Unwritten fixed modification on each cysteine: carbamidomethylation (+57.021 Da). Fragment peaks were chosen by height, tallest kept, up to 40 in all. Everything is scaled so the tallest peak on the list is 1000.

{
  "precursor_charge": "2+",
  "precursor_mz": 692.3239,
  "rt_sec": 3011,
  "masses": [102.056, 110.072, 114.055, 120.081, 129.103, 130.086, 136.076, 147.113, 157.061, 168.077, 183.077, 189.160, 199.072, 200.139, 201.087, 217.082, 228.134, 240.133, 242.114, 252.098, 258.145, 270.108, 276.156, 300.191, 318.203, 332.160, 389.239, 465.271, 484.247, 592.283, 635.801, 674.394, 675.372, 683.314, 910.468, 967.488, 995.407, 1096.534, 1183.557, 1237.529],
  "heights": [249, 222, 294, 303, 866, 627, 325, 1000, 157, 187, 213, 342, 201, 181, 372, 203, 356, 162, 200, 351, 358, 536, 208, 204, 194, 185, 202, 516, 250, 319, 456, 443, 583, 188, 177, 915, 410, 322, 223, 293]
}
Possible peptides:
  (ac)-ASSEGSYRDLEK | 0.99
PTMs: acetylation on the N-terminus
Formula: C57H90N16O24
Theoretical neutral mass: 1382.6314 Da
Precursor mass error: +1.3 ppm
Share of listed intensity explained: 67%
Organism: Caenorhabditis elegans
Neutral mass: 1382.633 Da
Stretches of unproven order: S6-D9
Assigned peaks: 147.113 (y1) | 967.488 (y8) | 129.103 (y1-H2O) | 130.086 (y1-NH3) | 270.108 (b3-H2O) | 635.801 (y11^2) | 995.407 (b9) | 201.087 (b2) | 258.145 (y2-H2O) | 136.076 (immonium Y) | 1096.534 (y9) | 592.283 (y10^2) | 114.055 (b1) | 1237.529 (b11) | 484.247 (y8^2) | 102.056 (immonium E) | 1183.557 (y10) | 183.077 (b2-H2O) | 276.156 (y2) | 217.082 (int. SE) | 389.239 (y3) | 199.072 (int. SE-H2O) | 683.314 (precursor-H2O^2) | 910.468 (y7)

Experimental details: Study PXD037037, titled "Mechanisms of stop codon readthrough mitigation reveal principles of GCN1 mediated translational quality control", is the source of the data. The study covers Caenorhabditis elegans and Homo sapiens. Proteolysis: trypsin. MS2 spectra: HCD, acquired on Q Exactive HF.